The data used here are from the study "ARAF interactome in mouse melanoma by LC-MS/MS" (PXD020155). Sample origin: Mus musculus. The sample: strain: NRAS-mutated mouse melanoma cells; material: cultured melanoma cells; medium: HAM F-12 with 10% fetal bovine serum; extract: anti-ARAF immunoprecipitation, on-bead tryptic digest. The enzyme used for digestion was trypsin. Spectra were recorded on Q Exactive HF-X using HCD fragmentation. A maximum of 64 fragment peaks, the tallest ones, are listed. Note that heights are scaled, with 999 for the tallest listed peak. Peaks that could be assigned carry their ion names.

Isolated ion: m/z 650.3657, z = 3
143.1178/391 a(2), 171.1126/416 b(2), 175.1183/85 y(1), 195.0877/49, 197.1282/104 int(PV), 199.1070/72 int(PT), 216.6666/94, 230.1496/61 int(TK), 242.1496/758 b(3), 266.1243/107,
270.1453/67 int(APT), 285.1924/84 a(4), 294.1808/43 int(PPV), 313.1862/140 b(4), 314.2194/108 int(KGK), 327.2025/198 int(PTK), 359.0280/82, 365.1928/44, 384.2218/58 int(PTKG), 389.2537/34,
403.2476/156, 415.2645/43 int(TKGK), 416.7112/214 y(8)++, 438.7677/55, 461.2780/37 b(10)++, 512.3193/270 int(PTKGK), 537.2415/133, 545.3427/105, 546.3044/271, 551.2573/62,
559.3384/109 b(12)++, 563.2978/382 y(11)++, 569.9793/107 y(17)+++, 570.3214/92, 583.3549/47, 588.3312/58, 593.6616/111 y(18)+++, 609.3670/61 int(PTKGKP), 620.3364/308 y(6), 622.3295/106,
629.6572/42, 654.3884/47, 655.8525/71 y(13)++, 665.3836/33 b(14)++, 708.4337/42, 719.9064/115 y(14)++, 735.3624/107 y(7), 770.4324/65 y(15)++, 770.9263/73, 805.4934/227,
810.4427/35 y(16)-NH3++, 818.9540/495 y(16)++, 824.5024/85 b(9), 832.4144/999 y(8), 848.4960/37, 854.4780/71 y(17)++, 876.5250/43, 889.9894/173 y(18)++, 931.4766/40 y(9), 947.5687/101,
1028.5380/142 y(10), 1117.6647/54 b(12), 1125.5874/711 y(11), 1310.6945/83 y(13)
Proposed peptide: AVAAPTKGKPPVPN[+0.9840]STVSAR [0.99]
Formula: C85H145N25O27; Monoisotopic mass: 1948.0742 Da; Backbone bonds with an ion: 13 of 19; Protein: Treacle protein (Tcof1, O08784); Organism: Mus musculus; Neutral mass: 1948.075 Da; Stretches of unproven order: A1-V2, G8-K9, S15-A19